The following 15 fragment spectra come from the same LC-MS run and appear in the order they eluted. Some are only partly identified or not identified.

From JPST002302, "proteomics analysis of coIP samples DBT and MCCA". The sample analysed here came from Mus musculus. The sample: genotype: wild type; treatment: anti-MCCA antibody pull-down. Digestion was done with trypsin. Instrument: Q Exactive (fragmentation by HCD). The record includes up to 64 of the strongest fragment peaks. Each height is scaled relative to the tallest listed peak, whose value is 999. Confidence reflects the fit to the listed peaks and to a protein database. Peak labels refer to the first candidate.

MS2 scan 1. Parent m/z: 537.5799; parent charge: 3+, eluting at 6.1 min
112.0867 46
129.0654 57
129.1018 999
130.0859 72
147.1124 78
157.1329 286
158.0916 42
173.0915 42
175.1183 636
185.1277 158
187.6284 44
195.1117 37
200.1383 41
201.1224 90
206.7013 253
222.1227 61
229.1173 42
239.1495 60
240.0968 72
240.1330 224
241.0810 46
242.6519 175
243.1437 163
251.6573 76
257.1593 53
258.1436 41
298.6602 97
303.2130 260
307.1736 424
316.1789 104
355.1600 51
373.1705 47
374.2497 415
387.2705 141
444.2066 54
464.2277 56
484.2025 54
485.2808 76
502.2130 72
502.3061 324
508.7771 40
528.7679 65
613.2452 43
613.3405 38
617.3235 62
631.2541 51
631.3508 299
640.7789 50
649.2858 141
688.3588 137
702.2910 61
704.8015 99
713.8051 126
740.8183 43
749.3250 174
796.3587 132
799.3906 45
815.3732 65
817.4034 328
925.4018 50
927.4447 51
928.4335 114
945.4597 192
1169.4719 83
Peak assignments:
147.1124  y1 +K
649.2858  y5
796.3587  y6 +F
925.4018  y7 +E
1169.4719  y9 +DE
129.1018  y1-H2O
130.0859  y1-NH3
Top candidate: VIDLDEEFSDNWK as its M+1 isotope (fairly confident)
Calculated mass: 1608.7308 Da

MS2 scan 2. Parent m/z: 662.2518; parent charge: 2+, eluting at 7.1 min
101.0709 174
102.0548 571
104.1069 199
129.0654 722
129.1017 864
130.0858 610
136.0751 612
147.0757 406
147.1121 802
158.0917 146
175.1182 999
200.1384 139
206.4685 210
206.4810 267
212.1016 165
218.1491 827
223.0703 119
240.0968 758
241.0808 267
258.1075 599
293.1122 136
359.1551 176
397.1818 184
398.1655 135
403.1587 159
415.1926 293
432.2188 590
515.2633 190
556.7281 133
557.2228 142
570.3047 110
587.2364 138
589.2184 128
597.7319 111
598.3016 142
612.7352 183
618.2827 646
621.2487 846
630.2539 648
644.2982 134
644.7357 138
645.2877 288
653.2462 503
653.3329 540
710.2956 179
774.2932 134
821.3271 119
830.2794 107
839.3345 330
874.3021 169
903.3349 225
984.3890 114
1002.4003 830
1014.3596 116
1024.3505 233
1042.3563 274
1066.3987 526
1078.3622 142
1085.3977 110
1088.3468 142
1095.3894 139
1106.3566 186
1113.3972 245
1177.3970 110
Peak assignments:
147.1121  y1 +K
218.1491  y2 +A
774.2932  y6
903.3349  y7 +E
1066.3987  y8 +Y
597.7319  y9^2+ +Q
258.1075  b2 +EQ
830.2794  b6
1106.3566  b8 +M(ox)E
1177.3970  b9 +A
129.1017  y1-H2O
130.0858  y1-NH3
200.1384  y2-H2O
710.2956  y6-CH4SO
839.3345  y7-CH4SO
1002.4003  y8-CH4SO
589.2184  y9-NH3^2+
240.0968  b2-H2O
241.0808  b2-NH3
403.1587  b3-H2O
1042.3563  b8-CH4SO
1088.3468  b8-H2O
1113.3972  b9-CH4SO
102.0548  a1
1078.3622  a8
630.2539  prec-CH4SO^2+
653.2462  prec-H2O^2+
101.0709  immonium Q
136.0751  immonium Y
Top candidate: EQYEEEM(ox)EAK, carrying a sodium ion in place of a proton (+21.982 Da) at an undetermined site (fairly confident)

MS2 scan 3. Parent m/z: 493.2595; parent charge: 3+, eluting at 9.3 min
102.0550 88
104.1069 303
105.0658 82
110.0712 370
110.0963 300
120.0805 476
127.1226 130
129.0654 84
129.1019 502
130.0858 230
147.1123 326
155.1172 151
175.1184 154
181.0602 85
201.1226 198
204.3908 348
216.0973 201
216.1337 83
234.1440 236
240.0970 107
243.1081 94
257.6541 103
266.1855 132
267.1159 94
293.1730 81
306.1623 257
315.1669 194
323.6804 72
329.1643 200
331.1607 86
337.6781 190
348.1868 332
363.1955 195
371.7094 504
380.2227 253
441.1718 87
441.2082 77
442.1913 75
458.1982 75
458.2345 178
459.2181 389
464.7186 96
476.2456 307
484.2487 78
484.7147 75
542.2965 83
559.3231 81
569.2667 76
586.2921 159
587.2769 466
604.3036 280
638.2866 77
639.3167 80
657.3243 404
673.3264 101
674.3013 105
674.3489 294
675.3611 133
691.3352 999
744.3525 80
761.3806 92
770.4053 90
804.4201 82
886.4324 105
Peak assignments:
147.1123  y1 +K
234.1440  y2 +S
348.1868  y3 +N
476.2456  y4 +Q
604.3036  y5 +Q
691.3352  y6 +S
804.4201  y7 +I
155.1172  b1 +(+26)-K
559.3231  b4 +KEF
674.3489  b5 +D
337.6781  b5^2+
129.1019  y1-H2O
130.0858  y1-NH3
216.1337  y2-H2O
331.1607  y3-NH3
458.2345  y4-H2O
459.2181  y4-NH3
586.2921  y5-H2O
587.2769  y5-NH3
673.3264  y6-H2O
266.1855  b2-NH3
542.2965  b4-NH3
657.3243  b5-NH3
329.1643  b5-NH3^2+
770.4053  b6-NH3
127.1226  a1
201.1226  internal-IS
216.0973  internal-SQ
243.1081  internal-QN
458.1982  internal-SQQN
102.0550  immonium E
120.0805  immonium F
Top candidate: (+26)-KKEFDISQQNSK (fairly confident)
Calculated mass: 1476.7573 Da

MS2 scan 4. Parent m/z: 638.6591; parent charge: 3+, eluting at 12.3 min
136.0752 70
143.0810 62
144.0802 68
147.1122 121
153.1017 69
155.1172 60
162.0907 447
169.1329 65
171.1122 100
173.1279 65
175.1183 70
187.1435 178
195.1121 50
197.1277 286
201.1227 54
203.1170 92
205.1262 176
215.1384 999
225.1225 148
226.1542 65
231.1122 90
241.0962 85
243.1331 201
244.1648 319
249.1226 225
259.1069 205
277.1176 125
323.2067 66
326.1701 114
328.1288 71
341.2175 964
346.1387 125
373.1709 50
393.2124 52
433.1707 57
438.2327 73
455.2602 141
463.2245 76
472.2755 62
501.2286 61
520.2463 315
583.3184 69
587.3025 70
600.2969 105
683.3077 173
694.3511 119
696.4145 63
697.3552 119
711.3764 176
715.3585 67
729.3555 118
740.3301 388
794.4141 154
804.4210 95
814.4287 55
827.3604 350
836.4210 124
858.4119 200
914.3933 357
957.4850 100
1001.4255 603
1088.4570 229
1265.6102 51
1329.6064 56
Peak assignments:
147.1122  y1 +K
244.1648  y2 +P
341.2175  y3 +P
171.1122  y3^2+
455.2602  y4 +N
583.3184  y5 +Q
711.3764  y6 +Q
858.4119  y7 +M(ox)
1329.6064  y11
729.3555  y12^2+ +K
836.4210  y14^2+ +TI
243.1331  b2 +(ac)-TV
957.4850  b8
226.1542  y2-H2O
323.2067  y3-H2O
438.2327  y4-NH3
694.3511  y6-NH3
794.4141  y7-CH4SO
1265.6102  y11-CH4SO
697.3552  y12-CH4SO^2+
804.4210  y14-CH4SO^2+
225.1225  b2-H2O
326.1701  b3-H2O
215.1384  a2
373.1709  internal-KED
472.2755  internal-TIKE
501.2286  internal-KEDQ
Top candidate: (ac)-TVTIKEDQVM(ox)QQNPPK (fairly confident)
Calculated mass: 1912.9564 Da

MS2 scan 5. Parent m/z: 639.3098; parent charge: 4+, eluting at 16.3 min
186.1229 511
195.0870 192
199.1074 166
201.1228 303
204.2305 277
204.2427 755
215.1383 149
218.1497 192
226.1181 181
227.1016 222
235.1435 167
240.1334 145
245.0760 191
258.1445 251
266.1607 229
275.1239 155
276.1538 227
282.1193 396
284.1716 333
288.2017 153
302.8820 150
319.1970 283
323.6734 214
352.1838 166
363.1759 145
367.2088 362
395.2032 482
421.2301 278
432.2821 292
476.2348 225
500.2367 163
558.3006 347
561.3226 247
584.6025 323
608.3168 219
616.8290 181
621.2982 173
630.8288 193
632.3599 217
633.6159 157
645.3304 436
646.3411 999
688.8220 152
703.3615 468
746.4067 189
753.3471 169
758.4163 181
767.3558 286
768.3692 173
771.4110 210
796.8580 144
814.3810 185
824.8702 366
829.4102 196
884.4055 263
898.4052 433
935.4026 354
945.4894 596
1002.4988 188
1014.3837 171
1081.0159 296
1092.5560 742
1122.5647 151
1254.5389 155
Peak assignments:
284.1716  y2 +HK
421.2301  y3 +H
646.3411  y5 +PQ
323.6734  y5^2+
1122.5647  y9
829.4102  y14^2+
814.3810  y21^3+
201.1228  b2 +LS
258.1445  b3 +G
395.2032  b4 +H
621.2982  b6 +PE
768.3692  b7 +F
767.3558  b14^2+
824.8702  b15^2+ +D
898.4052  b16^2+ +F
266.1607  y2-H2O
240.1334  b3-H2O
367.2088  a4
282.1193  internal-SGH
363.1759  internal-PQH
500.2367  internal-PQHH
Top candidate: LSGHPEFEAGNVH(cam)TDFIPQHHK (leaning)

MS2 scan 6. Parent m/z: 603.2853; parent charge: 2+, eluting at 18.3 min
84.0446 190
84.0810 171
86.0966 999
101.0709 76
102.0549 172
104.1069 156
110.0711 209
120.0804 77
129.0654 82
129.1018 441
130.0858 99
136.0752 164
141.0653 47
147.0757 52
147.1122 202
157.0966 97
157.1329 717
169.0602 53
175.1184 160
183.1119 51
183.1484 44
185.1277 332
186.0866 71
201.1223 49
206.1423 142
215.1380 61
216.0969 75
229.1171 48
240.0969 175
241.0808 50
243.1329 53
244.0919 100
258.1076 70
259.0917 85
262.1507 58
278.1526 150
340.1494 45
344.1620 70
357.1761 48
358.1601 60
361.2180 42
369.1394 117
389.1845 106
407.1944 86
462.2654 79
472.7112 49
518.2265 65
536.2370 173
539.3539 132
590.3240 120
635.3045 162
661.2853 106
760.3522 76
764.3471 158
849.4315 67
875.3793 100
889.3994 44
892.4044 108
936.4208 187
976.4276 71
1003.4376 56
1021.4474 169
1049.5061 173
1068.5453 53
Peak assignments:
147.1122  y1 +K
278.1526  y2 +M
407.1944  y3 +E
536.2370  y4 +E
635.3045  y5 +V
764.3471  y6 +Q(deam)
892.4044  y7 +Q
1021.4474  y8 +E
185.1277  b2 +AL
129.1018  y1-H2O
130.0858  y1-NH3
389.1845  y3-H2O
518.2265  y4-H2O
875.3793  y7-NH3
1003.4376  y8-H2O
157.1329  a2
201.1223  internal-Q(deam)V-CO
215.1380  internal-LE-CO
229.1171  internal-Q(deam)V
240.0969  internal-EQ-H2O
241.0808  internal-EE-H2O
243.1329  internal-LE
258.1076  internal-EQ
259.0917  internal-EE
340.1494  internal-Q(deam)VE-H2O
357.1761  internal-QQ(deam)V
358.1601  internal-Q(deam)VE
84.0446  immonium E-H2O
84.0810  immonium K-NH3
86.0966  immonium L/I
101.0709  immonium Q
102.0549  immonium E
Top candidate: ALEQQ(deam)VEEMK (confident)
Calculated mass: 1204.5646 Da

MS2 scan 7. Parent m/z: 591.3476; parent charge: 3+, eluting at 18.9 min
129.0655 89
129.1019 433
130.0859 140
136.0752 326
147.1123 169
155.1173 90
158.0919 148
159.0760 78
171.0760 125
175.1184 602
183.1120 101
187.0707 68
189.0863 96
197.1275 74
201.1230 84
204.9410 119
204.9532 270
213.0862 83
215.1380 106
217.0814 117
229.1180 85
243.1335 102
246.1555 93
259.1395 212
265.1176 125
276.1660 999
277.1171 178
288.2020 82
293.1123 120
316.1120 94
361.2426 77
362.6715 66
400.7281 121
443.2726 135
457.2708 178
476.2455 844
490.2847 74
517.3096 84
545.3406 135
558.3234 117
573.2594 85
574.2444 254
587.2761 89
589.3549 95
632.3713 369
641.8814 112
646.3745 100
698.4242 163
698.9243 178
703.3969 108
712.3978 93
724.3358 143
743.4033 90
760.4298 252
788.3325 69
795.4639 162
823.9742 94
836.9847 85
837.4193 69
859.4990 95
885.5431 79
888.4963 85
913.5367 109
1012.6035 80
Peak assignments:
175.1184  y1 +R
288.2020  y2 +I
545.3406  y5 +GSI
632.3713  y6 +S
760.4298  y7 +Q
859.4990  y8 +V
641.8814  y12^2+
698.4242  y13^2+ +L
795.4639  y15^2+ +GH
823.9742  y16^2+ +G
183.1120  b2 +(+26)-VG
646.3745  b6
400.7281  b8^2+ +PG
913.5367  b9 +I
457.2708  b9^2+
1012.6035  b10 +V
158.0919  y1-NH3
743.4033  y7-NH3
155.1173  a2
885.5431  a9
698.9243  y13^2+ isotope
Top candidate: (+26)-VGGHLRPGIVQSGSIIR (fairly confident)
Calculated mass: 1771.0217 Da

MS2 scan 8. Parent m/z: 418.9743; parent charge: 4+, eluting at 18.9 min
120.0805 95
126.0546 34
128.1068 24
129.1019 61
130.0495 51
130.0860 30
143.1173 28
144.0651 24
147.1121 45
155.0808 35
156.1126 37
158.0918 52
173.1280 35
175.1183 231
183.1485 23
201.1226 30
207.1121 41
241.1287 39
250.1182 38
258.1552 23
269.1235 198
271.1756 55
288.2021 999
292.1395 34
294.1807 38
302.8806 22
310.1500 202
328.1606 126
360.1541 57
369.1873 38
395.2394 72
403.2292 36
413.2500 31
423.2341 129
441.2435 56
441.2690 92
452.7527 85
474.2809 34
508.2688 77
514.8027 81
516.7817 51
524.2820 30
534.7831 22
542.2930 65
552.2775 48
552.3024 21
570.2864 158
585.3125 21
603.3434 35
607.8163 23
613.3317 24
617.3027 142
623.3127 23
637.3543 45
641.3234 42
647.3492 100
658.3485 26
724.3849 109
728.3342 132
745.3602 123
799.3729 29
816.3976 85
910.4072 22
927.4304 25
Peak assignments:
175.1183  y1 +R
288.2021  y2 +I
403.2292  y3 +D
647.3492  y5 +PF
452.7527  y7^2+ +TR
516.7817  y8^2+ +Q
552.3024  y9^2+ +A
328.1606  b2 +(ac)-ER
441.2435  b3 +L
570.2864  b4 +E
641.3234  b5 +A
158.0918  y1-NH3
271.1756  y2-NH3
508.2688  y8-NH3^2+
607.8163  y10-H2O^2+
310.1500  b2-H2O
423.2341  b3-H2O
552.2775  b4-H2O
623.3127  b5-H2O
144.0651  a1
413.2500  a3
542.2930  a4
613.3317  a5
258.1552  internal-TR
360.1541  internal-PFD
120.0805  immonium F
Top candidate: (ac)-ERLEAQTRPFDIR (fairly confident)
Calculated mass: 1671.8693 Da

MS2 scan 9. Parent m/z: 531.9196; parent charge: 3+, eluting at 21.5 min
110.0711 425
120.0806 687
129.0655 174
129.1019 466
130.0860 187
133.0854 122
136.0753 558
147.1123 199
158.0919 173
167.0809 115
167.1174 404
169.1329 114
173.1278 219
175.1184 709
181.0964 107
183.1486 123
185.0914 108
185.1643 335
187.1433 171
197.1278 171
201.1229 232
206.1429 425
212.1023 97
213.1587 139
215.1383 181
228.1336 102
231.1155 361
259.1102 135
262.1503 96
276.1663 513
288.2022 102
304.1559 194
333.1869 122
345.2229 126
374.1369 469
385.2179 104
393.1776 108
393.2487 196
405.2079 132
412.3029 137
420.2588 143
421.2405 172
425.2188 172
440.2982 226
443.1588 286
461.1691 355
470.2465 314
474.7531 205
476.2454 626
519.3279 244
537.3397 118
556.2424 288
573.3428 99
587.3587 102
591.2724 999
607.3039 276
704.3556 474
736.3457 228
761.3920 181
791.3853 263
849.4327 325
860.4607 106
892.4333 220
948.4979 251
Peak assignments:
175.1184  y1 +R
276.1663  y2 +T
405.2079  y3 +E
476.2454  y4 +A
591.2724  y5 +D
704.3556  y6 +L
791.3853  y7 +S
892.4333  y8 +T
259.1102  b2 +(fo)-MV
374.1369  b3 +D
461.1691  b4 +S
158.0919  y1-NH3
443.1588  b4-H2O
556.2424  b5-H2O
231.1155  a2
Top candidate: (fo)-MVDSLQTSLDAETR (fairly confident)
Calculated mass: 1592.7352 Da

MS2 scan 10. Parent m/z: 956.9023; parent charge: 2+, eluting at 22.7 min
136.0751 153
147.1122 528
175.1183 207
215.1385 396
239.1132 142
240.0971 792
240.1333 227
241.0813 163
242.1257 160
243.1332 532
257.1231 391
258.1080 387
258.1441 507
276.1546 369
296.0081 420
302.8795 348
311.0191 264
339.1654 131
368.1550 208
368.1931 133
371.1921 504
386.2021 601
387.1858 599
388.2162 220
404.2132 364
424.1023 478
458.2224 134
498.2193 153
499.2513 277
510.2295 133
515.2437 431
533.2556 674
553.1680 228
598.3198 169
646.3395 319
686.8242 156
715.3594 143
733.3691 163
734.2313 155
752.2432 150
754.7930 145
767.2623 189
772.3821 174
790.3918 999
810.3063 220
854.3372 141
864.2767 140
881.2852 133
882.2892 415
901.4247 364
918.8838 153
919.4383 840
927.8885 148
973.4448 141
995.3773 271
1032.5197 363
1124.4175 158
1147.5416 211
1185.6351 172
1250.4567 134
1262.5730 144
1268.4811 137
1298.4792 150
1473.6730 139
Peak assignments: no assignments
Top candidate: none found

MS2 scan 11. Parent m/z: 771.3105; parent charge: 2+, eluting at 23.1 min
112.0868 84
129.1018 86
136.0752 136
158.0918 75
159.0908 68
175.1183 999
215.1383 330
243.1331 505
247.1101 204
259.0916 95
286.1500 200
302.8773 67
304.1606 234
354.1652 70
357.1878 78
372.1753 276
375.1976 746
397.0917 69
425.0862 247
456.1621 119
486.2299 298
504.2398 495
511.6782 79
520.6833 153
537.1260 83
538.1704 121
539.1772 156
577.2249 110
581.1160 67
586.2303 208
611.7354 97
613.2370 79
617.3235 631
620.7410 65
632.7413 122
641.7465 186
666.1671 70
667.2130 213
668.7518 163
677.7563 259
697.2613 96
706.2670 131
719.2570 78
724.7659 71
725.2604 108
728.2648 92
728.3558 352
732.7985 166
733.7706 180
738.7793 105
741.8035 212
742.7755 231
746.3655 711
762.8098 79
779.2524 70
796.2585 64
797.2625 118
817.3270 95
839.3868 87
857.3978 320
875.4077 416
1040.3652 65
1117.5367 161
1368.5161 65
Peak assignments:
175.1183  y1 +R
304.1606  y2 +E
375.1976  y3 +A
504.2398  y4 +E
617.3235  y5 +I
746.3655  y6 +E
875.4077  y7 +E
1117.5367  y9 +LE
243.1331  b2 +IE
425.0862  b3 +E(fe)
538.1704  b4 +L
667.2130  b5 +E
796.2585  b6 +E
158.0918  y1-NH3
286.1500  y2-H2O
357.1878  y3-H2O
486.2299  y4-H2O
728.3558  y6-H2O
857.3978  y7-H2O
215.1383  a2
397.0917  a3
259.0916  internal-EE
354.1652  internal-LEE-H2O
372.1753  internal-LEE
112.0868  immonium R-NH3
Top candidate: IEELEEEIEAER with an iron(III) ion in place of three protons (+52.911 Da); the site is not settled (tentative); or IEELEEELEAER with an iron(III) ion in place of three protons (+52.911 Da) (unlocalised) (tentative)
The sequence fits with Ile and with Leu.

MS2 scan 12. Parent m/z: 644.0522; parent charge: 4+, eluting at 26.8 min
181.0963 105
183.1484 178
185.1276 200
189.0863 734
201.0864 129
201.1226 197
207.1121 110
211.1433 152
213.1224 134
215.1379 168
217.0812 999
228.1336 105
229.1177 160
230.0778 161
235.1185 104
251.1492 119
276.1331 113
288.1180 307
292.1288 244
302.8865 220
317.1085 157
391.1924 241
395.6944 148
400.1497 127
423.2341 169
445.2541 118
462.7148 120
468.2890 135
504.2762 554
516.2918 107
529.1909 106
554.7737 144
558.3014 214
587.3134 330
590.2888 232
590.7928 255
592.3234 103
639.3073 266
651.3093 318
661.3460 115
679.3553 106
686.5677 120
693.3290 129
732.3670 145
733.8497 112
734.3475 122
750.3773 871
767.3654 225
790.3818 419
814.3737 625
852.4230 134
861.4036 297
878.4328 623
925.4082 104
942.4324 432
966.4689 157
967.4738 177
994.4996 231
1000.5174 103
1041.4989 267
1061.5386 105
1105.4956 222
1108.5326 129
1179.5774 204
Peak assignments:
391.1924  y3 +TDR
504.2762  y4 +L
651.3093  y5 +M(ox)
814.3737  y6 +Y
942.4324  y7 +Q
1105.4956  y8 +Y
217.0812  b2 +SE
288.1180  b3 +A
732.3670  b7
966.4689  b9 +FS
733.8497  b14^2+
587.3134  y5-CH4SO
750.3773  y6-CH4SO
878.4328  y7-CH4SO
925.4082  y7-NH3
462.7148  y7-H2O^2+
1041.4989  y8-CH4SO
1061.5386  b10-H2O
189.0863  a2
317.1085  internal-SDN
445.2541  internal-PPHI
592.3234  internal-PPHIF
679.3553  internal-PPHIFS
734.3475  b14^2+ isotope
967.4738  b9 isotope
Top candidate: SEAPPHIFSISDNAYQYM(ox)LTDR as its M+2 isotope (fairly confident)
Calculated mass: 2570.1748 Da

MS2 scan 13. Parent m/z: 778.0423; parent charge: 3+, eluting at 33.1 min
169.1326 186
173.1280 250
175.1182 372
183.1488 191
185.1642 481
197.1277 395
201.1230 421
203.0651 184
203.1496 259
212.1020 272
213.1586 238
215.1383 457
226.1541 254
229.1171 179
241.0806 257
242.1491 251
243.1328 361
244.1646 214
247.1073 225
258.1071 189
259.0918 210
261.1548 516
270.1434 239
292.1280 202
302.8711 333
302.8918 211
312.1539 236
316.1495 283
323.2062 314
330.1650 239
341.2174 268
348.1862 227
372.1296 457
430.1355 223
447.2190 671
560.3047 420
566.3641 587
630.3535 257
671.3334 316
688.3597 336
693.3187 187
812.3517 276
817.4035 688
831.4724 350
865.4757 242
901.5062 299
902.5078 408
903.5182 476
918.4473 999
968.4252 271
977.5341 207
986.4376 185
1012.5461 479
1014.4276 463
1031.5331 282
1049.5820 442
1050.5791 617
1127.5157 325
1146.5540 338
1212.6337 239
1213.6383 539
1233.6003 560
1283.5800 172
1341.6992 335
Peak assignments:
261.1548  y3 +GGK
447.2190  y5 +GE
560.3047  y6 +L
688.3597  y7 +Q
817.4035  y8 +E
918.4473  y9 +T
1031.5331  y10 +L
1146.5540  y11 +D
1233.6003  y12 +S
986.4376  b8
671.3334  y7-NH3
968.4252  b8-H2O
1283.5800  b11-H2O
312.1539  internal-EIS-H2O
316.1495  internal-ISD
330.1650  internal-EIS
Top candidate: ENKN(deam)LQEEISDLTEQLGEGGK (doubtful); or EN(deam)KNLQEEISDLTEQLGEGGK (doubtful); or ENKNLQ(deam)EEISDLTEQLGEGGK (doubtful)
Same sequence; the site is what is uncertain.

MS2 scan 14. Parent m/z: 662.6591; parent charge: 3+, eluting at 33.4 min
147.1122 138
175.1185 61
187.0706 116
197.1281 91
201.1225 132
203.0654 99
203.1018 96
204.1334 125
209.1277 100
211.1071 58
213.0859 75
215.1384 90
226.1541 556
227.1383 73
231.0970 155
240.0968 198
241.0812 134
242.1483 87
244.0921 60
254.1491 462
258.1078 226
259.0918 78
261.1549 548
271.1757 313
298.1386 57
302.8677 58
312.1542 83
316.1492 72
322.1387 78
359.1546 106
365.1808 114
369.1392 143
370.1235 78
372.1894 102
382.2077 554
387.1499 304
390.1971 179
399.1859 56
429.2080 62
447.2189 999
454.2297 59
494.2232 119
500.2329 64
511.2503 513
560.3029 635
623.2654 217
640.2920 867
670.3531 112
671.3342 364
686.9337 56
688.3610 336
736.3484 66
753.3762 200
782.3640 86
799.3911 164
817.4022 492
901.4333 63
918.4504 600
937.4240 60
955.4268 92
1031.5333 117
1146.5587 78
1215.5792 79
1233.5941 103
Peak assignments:
147.1122  y1 +K
204.1334  y2 +G
261.1549  y3 +G
390.1971  y4 +E
447.2189  y5 +G
560.3029  y6 +L
688.3610  y7 +Q
817.4022  y8 +E
918.4504  y9 +T
1031.5333  y10 +L
1146.5587  y11 +D
1233.5941  y12 +S
254.1491  b2 +(+26)-NL
382.2077  b3 +Q
511.2503  b4 +E
640.2920  b5 +E
753.3762  b6 +I
955.4268  b8 +SD
372.1894  y4-H2O
429.2080  y5-H2O
670.3531  y7-H2O
671.3342  y7-NH3
799.3911  y8-H2O
1215.5792  y12-H2O
365.1808  b3-NH3
494.2232  b4-NH3
623.2654  b5-NH3
736.3484  b6-NH3
937.4240  b8-H2O
226.1541  a2
187.0706  internal-GE
197.1281  internal-LT-H2O
201.1225  internal-IS
203.0654  internal-SD
203.1018  internal-TE-CO
213.0859  internal-TE-H2O
215.1384  internal-LT
231.0970  internal-TE
240.0968  internal-QE-H2O
241.0812  internal-EE-H2O
242.1483  internal-LQ
244.0921  internal-GEG
258.1078  internal-QE
259.0918  internal-EE
298.1386  internal-ISD-H2O
316.1492  internal-ISD
359.1546  internal-TEQ
369.1392  internal-QEE-H2O
387.1499  internal-QEE
500.2329  internal-LQEE
Top candidate: (+26)-NLQEEISDLTEQLGEGGK (leaning)

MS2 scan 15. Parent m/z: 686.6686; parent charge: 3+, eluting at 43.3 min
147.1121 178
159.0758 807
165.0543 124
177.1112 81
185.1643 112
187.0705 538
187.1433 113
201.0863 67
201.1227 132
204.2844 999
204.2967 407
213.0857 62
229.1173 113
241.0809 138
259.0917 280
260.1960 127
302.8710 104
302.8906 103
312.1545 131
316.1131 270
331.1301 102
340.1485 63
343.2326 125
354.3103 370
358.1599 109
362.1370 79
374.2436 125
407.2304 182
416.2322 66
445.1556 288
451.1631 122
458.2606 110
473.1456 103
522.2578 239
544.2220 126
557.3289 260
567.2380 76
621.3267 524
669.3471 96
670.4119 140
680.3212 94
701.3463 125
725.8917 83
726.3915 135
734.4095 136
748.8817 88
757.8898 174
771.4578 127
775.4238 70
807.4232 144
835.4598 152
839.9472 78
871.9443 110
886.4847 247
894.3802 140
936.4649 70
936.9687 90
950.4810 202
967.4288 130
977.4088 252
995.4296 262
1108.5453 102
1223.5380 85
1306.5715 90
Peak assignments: no assignments
Top candidate: not identified